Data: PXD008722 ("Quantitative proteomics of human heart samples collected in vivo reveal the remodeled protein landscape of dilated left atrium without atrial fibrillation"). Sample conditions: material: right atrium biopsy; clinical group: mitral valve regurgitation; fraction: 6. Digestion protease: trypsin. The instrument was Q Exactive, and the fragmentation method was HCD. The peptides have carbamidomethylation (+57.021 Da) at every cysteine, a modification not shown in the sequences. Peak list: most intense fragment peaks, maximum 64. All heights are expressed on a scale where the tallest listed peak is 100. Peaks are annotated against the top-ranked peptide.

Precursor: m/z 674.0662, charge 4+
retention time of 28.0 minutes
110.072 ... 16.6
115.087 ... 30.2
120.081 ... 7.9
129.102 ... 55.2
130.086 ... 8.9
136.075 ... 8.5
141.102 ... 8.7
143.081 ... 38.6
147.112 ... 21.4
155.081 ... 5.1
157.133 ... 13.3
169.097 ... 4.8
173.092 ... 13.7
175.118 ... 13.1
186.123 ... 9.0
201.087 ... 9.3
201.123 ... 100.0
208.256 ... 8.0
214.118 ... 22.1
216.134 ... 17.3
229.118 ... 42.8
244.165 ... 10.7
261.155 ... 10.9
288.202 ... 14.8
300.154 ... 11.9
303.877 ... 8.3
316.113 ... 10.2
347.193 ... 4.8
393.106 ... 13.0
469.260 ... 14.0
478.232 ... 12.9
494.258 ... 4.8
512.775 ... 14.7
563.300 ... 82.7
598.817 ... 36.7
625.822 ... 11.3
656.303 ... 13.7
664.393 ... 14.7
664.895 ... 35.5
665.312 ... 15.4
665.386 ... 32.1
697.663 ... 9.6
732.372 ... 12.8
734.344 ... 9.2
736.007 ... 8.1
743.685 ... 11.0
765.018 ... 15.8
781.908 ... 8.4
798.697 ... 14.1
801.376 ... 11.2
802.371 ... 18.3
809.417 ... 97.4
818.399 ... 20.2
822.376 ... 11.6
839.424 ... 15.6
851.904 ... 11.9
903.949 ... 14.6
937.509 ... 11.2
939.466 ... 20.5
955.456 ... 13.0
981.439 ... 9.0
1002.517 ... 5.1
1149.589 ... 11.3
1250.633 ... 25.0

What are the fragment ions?
175.118: y1+ +R, 288.202: y2+ +L, 818.399: y7+, 955.456: y8+ +H, 478.232: y8++, 665.312: y11++ +CTI, 802.371: y13++ +HH, 851.904: y14++ +V, 697.663: y17+++ +IQM(+15.99), 736.007: y18+++ +D, 765.018: y19+++ +S, 798.697: y20+++ +T, 822.376: y21+++ +A, 229.118: b2+ +DL, 300.154: b3+ +A, 801.376: y7-NH3+, 656.303: y11-H2O++, 201.123: a2+, 110.072: imm H

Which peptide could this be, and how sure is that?
DLATSDIQM(+15.99)VHHCTIHGNTEELR
Reliability: 0.99